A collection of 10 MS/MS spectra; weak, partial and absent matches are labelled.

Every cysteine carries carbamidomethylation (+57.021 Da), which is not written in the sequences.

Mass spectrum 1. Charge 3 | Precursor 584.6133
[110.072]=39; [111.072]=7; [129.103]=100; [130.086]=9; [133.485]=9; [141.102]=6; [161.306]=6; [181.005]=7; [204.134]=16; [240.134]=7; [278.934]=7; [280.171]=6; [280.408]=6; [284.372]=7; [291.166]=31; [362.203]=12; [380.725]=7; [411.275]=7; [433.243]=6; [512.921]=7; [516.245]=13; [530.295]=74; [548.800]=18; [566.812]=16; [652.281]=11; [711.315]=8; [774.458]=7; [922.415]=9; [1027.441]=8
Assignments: y(1)-H2O 129.103; y(6) 530.295; Imm-H 110.072; y(3) 291.166; y(2) 204.134; y(4) 362.203; b(8) 922.415; y(1)-NH3 130.086; internal-PAA 240.134; y(5) 433.243
Plausible peptides: {"KGPSDWHNHYPAASGK": "90%"}
Chemical formula: C78H110N24O23; Error: +0.3 ppm; Backbone bonds with an ion: 6 of 15

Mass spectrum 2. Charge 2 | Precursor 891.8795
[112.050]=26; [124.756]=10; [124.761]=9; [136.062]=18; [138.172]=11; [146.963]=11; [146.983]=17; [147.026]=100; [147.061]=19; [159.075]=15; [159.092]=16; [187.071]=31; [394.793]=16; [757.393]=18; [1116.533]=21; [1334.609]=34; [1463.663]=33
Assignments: b(12) 1334.609; b(13) 1463.663; b(10) 1116.533; b(7) 757.393
Plausible peptides: {"VRDTIGDMLDSMEGED": "90%"}
Chemical formula: C70H115N19O31S2; Error: -0.2 ppm; Backbone bonds with an ion: 4 of 15; Species: Exaiptasia diaphana

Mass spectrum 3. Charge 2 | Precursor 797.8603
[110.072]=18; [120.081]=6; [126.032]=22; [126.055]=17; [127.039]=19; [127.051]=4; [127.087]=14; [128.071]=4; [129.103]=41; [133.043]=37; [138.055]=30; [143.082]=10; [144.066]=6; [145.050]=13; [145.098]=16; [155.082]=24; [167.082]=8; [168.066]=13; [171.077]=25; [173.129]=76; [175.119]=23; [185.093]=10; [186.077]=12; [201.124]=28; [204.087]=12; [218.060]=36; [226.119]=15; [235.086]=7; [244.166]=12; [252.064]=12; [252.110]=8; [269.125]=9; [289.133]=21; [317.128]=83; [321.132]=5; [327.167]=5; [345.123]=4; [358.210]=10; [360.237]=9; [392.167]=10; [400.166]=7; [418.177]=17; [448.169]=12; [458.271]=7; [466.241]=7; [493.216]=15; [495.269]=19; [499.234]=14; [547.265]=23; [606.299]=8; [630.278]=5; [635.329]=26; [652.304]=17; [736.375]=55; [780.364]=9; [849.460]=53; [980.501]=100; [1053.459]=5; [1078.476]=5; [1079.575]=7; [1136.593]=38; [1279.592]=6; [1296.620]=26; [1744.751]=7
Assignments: y(9)-H3PO4 980.501; internal-VCG 317.128; a(2) 173.129; y(7)-H3PO4 736.375; y(8)-H3PO4 849.460; y(1)-H2O 129.103; y(11)-H3PO4 1136.593; Imm-C(cam) 133.043; internal-CG 218.060; b(2) 201.124; y(6)-H3PO4 635.329; y(12)-H3PO4 1296.620; y(4) 495.269; Imm-H 110.072; b(4) 418.177; b(5)-H2O 499.234; y(2) 244.166; internal-CGVM 448.169; y(3) 358.210; internal-HN 252.110; b(4)-H2O 400.166; y(10)-H3PO4 1079.575; b(6)-H2O 630.278; y(9) 1078.476
Plausible peptides: {"TVCGVMITAS[Phospho]HNPK": "90%", "TVCGVMIT[Phospho]ASHNPK": "10%"}
Chemical formula: C63H108N19O23PS2; Error: +1.0 ppm; Backbone bonds with an ion: 6 of 13; Species: Exaiptasia diaphana

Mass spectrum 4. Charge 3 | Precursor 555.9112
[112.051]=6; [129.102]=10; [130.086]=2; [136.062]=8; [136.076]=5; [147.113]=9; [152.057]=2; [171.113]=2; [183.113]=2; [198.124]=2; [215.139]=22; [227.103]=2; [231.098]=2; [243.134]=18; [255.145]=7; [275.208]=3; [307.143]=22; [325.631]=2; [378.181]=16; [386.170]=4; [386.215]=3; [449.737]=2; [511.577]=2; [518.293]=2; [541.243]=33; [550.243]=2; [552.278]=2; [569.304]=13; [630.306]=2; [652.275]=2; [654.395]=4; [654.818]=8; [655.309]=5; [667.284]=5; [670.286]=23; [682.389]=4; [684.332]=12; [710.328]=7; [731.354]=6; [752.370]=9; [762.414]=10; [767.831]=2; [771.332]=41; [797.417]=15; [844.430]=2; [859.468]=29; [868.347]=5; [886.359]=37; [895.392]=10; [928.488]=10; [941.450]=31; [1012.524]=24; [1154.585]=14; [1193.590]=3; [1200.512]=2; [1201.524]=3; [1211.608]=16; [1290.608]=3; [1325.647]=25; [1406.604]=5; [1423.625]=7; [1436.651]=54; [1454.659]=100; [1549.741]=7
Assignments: y(13)-H3PO4 1454.659; y(6) 771.332; y(7) 886.359; y(4) 541.243; y(5) 670.286; y(2) 307.143; y(3) 378.181; b(8)-H3PO4 797.417; b(6)-H3PO4 569.304; y(1)-H2O 129.102; b(8) 895.392; y(1) 147.113; y(7)-H2O 868.347; Imm-Y 136.076; b(6) 667.284; b(7)-H3PO4 682.389; y(6)++ 386.170; y(5)-H2O 652.275; b(2) 171.113; b(6)-NH3++ 325.631; y(10) 1200.512; b(9)-H3PO4++ 449.737; internal-TE 231.098; y(1)-NH3 130.086
Plausible peptides: {"IGS[Phospho]KSNLDTEYACK": "85%", "IGSKS[Phospho]NLDTEYACK": "10%"}
Chemical formula: C66H109N18O28PS; Error: +0.0 ppm; Backbone bonds with an ion: 10 of 13; Species: Exaiptasia diaphana

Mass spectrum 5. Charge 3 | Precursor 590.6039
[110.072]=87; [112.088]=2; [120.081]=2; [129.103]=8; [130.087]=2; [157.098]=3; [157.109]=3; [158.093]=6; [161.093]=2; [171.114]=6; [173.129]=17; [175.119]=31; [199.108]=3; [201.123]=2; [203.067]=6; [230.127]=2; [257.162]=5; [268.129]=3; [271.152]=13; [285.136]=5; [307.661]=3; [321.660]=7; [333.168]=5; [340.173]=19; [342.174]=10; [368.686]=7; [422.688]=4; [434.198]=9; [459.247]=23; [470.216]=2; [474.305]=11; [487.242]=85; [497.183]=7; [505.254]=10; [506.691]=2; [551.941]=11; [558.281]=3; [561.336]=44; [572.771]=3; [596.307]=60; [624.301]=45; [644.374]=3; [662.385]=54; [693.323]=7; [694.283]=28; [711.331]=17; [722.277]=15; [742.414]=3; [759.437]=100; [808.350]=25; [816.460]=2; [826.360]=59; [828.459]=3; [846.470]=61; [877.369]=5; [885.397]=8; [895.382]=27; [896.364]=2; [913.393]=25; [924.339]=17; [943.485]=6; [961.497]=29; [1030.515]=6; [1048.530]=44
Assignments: y(7) 759.437; Imm-H 110.072; b(4)-H3PO4 487.242; y(8) 846.470; b(7)-H3PO4 826.360; y(6) 662.385; b(5)-H3PO4 624.301; y(5) 561.336; y(10) 1048.530; y(1) 175.119; y(9) 961.497; a(5) 694.283; b(8)-H3PO4 913.393; b(3)-H3PO4 340.173; internal-SL-CO 173.129; b(7) 924.339; b(6)-H3PO4 711.331; b(5) 722.277; b(2) 271.152; y(4) 474.305; b(8)-H2O++ 497.183; internal-SD 203.067; internal-PT-CO 171.114; y(9)-H2O 943.485; y(10)-H2O 1030.515; y(1)-NH3 158.093; y(2)-NH3 257.162; internal-FH 285.136; internal-PT 199.108; y(7)-NH3 742.414; y(1)-H2O 157.109; y(6)-H2O 644.374; y(8)-H2O 828.459; internal-SL 201.123; Imm-R-NH3 112.088; Imm-F 120.081
Plausible peptides: {"RNS[Phospho]FHSDSPTSSLVR": "99%"}
Chemical formula: C70H113N24O28P; Error: +0.3 ppm; Backbone bonds with an ion: 9 of 14; Species: Exaiptasia diaphana

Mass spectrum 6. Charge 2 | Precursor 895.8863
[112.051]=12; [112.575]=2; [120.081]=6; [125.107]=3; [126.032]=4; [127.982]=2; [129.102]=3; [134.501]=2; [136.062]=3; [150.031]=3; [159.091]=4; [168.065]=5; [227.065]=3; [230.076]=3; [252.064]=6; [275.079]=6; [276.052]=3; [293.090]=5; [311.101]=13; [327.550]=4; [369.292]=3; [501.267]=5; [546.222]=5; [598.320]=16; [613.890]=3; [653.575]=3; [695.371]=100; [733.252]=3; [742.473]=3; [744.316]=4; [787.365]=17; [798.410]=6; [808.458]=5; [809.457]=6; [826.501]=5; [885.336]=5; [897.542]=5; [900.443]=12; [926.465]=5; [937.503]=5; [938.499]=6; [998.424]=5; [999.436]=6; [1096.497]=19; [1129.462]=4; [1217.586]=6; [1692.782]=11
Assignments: y(7) 695.371; y(6) 598.320; b(9)-H3PO4 13C 999.436; y(11) 1217.586; Imm-F 120.081; y(9) 13C 938.499; b(9)-H3PO4 998.424; y(8) 808.458; b(8)-H3PO4 885.336; y(9) 937.503; y(5) 501.267; y(1)-H2O 129.102
Plausible peptides: {"T[Phospho]SASFS[Phospho]IELPPPGEAK": "30%", "TSAS[Phospho]FS[Phospho]IELPPPGEAK": "30%", "TS[Phospho]ASFS[Phospho]IELPPPGEAK": "25%", "anything else": "15%"}
Species: Exaiptasia diaphana

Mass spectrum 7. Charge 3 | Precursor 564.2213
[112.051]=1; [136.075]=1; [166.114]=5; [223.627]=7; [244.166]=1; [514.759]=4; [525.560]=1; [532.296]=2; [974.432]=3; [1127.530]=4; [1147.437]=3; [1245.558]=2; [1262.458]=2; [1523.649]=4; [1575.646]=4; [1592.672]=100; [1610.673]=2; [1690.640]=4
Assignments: y(3)++ 223.627; y(2)++ 166.114; y(11) 1523.649; precursor 1690.640; b(9)-H3PO4 1147.437; y(7) 974.432; y(9) 1245.558; b(10)-H3PO4 1262.458; Imm-Y 136.075
Plausible peptides: {"S[Phospho]YDRDSYYDDRR": "90%"}
Chemical formula: C67H96N21O29P; Error: +0.0 ppm; Backbone bonds with an ion: 5 of 11; Species: Exaiptasia diaphana

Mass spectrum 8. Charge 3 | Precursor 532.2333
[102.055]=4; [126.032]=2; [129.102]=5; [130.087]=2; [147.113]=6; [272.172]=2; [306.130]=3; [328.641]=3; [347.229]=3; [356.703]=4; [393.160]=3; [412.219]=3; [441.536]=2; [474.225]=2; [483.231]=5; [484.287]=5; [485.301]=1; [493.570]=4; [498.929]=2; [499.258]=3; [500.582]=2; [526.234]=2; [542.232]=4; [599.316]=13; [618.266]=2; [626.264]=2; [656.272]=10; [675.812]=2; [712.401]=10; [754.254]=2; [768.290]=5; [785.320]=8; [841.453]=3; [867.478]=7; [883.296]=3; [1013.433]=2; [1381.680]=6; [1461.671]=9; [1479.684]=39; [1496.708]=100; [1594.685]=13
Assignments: y(13) 1479.684; precursor 1594.685; y(5) 599.316; y(6) 712.401; b(7)-H3PO4 656.272; y(13)-H2O 1461.671; b(8)-H3PO4 785.320; y(13)-H3PO4 1381.680; y(1) 147.113; y(1)-H2O 129.102; y(4) 484.287; b(6)-H3PO4 542.232; Imm-E 102.055; y(6)++ 356.703; y(7) 841.453; y(7)-H2O++ 412.219; b(8)-H3PO4++ 393.160; b(7)-H3PO4++ 328.641; y(3) 347.229; b(8) 883.296; b(10)-H3PO4 1013.433; b(12)-H3PO4++ 626.264; y(1)-NH3 130.087; b(7) 754.254; b(13)-H3PO4++ 675.812; precursor-H2O+++ 526.234
Plausible peptides: {"DRSGS[Phospho]GNELDHTVK": "55%", "DRS[Phospho]GSGNELDHTVK": "40%"}

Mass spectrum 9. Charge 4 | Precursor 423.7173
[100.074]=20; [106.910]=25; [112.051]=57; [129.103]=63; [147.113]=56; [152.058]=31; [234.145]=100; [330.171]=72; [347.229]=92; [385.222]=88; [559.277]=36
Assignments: y(2) 234.145; y(3) 347.229; b(3) 385.222; y(1)-H2O 129.103; y(1) 147.113
Plausible peptides: {"RIDSHKAS[Phospho]QELLSK": "60%", "RIDS[Phospho]HKASQELLSK": "30%"}
Species: Exaiptasia diaphana

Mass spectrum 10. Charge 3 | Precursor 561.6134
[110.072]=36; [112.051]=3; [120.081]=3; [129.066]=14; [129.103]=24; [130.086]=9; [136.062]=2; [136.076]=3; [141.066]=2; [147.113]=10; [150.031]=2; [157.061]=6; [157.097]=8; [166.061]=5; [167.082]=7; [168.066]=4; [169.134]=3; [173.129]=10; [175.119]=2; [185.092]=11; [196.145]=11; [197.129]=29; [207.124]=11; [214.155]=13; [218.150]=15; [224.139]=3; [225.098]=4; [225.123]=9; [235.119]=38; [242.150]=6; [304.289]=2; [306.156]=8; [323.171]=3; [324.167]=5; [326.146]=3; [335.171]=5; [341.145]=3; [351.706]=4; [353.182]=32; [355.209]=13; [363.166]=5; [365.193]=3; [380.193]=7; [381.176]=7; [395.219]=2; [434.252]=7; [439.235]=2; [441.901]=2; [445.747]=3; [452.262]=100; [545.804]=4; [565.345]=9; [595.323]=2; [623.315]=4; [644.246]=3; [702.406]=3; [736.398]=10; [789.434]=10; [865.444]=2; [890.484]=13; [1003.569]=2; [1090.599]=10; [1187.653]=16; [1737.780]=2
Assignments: y(4) 452.262; internal-PH 235.119; Imm-H 110.072; y(1)-H2O 129.103; y(11) 1187.653; y(2) 218.150; y(8) 890.484; a(2) 214.155; y(3) 355.209; internal-PH-CO 207.124; internal-PS 185.092; y(7) 789.434; y(1) 147.113; y(10) 1090.599; y(1)-NH3 130.086; b(2)-NH3 225.123; y(5) 565.345; internal-PHA 306.156; internal-PS-CO 157.097; internal-PS-H2O 167.082; y(4)-H2O 434.252; b(2) 242.150; internal-SH 225.098; y(10)++ 545.804; internal-PSLTSH 623.315; y(6)++ 351.706; y(6) 702.406; b(2)-H2O 224.139; y(8)++ 445.747; internal-TSH 326.146; y(9) 1003.569; y(7)++ 395.219
Plausible peptides: {"QLSS[Phospho]PSLTSHIPHAK": "65%", "QLS[Phospho]SPSLTSHIPHAK": "35%"}
Species: Exaiptasia diaphana

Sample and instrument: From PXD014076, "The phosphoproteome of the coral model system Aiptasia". Source species: Exaiptasia diaphana. Phosphoproteomics of the sea anemone Aiptasia comparing aposymbiotic (symbiont-free) and symbiotic anemones. Protease for the digest: trypsin. Fragment peaks have been charge-reduced to 1+ wherever their charge could be determined.